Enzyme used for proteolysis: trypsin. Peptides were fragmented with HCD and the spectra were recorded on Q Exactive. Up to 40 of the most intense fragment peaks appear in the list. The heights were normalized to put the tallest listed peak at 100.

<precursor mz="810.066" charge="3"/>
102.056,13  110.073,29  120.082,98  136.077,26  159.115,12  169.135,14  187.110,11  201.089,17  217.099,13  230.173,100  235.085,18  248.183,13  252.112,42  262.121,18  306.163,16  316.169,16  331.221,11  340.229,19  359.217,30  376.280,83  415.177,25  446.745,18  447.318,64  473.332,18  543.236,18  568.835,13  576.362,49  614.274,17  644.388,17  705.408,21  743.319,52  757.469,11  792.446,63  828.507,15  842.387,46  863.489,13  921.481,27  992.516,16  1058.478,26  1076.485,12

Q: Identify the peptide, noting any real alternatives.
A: NHYQAEVFSVNFAESEEAK(tmt) [almost certain, 99%]

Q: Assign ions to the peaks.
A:
m/z 102.056: immonium E
m/z 110.073: immonium H
m/z 120.082: immonium F
m/z 136.077: immonium Y
m/z 159.115: internal-SV-CO
m/z 187.110: internal-SV
m/z 201.089: internal-AE
m/z 230.173: intact tag
m/z 235.085: b2-NH3
m/z 252.112: b2
m/z 262.121: internal-NF
m/z 376.280: y1
m/z 415.177: b3
m/z 447.318: y2
m/z 543.236: b4
m/z 576.362: y3
m/z 614.274: b5
m/z 705.408: y4
m/z 743.319: b6
m/z 842.387: b7
m/z 921.481: y6
m/z 992.516: y7
m/z 1058.478: b9-H2O
m/z 1076.485: b9

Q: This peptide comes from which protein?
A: Alpha-1-antitrypsin 1-1 (Serpina1a, P07758, Mus musculus), residues 154 to 172 (other genes whose proteins hold it: 4).